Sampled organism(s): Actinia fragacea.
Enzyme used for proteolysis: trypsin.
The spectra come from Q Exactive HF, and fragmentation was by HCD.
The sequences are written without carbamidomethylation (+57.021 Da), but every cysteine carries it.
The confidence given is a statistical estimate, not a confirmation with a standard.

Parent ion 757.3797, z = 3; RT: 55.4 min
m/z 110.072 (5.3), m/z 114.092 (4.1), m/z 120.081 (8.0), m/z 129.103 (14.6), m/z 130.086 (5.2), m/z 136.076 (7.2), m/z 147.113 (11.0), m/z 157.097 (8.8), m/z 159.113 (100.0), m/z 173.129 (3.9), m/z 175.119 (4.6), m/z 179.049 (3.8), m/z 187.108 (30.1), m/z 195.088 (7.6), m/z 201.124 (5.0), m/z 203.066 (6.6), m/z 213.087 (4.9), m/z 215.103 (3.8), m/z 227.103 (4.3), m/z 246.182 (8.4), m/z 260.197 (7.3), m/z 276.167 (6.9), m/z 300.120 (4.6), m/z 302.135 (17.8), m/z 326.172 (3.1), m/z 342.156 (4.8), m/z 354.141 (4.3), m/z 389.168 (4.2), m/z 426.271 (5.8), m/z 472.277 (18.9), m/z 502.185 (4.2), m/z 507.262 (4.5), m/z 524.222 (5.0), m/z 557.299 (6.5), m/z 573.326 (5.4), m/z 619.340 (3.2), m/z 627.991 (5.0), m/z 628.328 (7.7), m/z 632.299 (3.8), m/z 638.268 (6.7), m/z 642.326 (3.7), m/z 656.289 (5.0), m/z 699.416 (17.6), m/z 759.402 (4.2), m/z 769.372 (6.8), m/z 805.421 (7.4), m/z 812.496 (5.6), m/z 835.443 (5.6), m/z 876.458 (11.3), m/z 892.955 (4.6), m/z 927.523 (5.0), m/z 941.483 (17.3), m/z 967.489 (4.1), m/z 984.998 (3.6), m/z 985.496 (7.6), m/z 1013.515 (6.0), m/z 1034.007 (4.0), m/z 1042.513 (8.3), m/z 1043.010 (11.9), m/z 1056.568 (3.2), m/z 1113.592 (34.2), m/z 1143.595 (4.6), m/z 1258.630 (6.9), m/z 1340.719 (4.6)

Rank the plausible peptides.
SVDSPDSLENIPEKWTPEVK (confidence 0.99)

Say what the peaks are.
ion	m/z
y1	147.113
y2	246.182
y4	472.277
y5	573.326
y6	759.402
y9	1113.592
y9^2	557.299
y11	1340.719
y14^2	835.443
y15^2	892.955
y16^2	941.483
y17^2	984.998
y18^2	1042.513
b2	187.108
b3	302.135
b4	389.168
y1-H2O	129.103
y1-NH3	130.086
y18-NH3^2	1034.007
a2	159.113
int(SL-CO)	173.129
int(SL)	201.124
int(DS)	203.066
int(PD)	213.087
int(VD)	215.103
int(PE)	227.103
int(DSP)	300.120
int(PEV)	326.172
int(PEKWT)	642.326
int(PDSLEN)	656.289
y17^2 iso1	985.496
y18^2 iso1	1043.010

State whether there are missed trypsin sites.
Missed cleavages: 1; C-terminal to K14.

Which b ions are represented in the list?
b2, b3 and b4.